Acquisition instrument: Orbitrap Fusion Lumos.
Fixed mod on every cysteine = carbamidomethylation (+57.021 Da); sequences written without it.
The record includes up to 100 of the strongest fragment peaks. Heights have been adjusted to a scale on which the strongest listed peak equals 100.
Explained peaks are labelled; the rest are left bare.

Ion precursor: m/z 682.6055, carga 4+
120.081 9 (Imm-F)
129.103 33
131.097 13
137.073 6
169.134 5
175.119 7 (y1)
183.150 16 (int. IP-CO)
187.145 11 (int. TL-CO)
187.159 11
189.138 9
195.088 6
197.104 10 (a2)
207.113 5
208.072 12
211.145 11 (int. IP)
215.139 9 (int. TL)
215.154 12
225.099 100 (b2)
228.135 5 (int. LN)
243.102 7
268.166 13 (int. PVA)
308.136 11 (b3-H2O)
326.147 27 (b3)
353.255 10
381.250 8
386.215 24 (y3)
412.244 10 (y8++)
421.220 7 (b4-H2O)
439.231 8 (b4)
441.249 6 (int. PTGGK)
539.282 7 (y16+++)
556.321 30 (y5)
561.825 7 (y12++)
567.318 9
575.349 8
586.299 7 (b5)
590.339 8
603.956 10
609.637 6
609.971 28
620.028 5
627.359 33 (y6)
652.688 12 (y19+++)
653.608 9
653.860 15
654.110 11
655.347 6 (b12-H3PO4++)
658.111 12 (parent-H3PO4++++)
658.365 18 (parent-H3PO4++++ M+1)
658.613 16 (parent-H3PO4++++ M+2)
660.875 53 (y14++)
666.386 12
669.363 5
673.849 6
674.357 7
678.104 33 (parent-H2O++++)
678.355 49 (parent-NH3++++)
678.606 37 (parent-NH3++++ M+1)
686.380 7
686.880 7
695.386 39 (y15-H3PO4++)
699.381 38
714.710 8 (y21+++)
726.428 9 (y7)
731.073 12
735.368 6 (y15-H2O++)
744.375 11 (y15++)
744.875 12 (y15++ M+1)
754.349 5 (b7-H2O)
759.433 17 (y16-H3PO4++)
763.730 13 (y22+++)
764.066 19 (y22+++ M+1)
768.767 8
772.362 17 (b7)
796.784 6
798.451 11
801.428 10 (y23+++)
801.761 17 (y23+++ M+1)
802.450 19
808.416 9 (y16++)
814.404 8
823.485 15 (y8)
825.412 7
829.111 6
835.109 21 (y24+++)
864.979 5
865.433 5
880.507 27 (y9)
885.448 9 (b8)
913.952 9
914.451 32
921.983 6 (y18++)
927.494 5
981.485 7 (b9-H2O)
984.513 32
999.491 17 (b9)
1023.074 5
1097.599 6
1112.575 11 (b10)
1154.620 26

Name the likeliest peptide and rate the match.
SHTLFADLNIKS[Phospho]PTGGKGPVAGIPNR
Match confidence: almost certain

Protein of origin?
MA3 DOMAIN-CONTAINING TRANSLATION REGULATORY FACTOR 1 (MRF1, Q94BR1), residues 32 to 57.

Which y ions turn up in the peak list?
y1, y3, y5, y6, y7, y8, y9, y12, y14, y15, y16, y18, y19, y21, y22, y23 and y24.

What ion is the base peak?
That's b2 at m/z 225.099, in other words the first 2 residues (SH), charge 1+.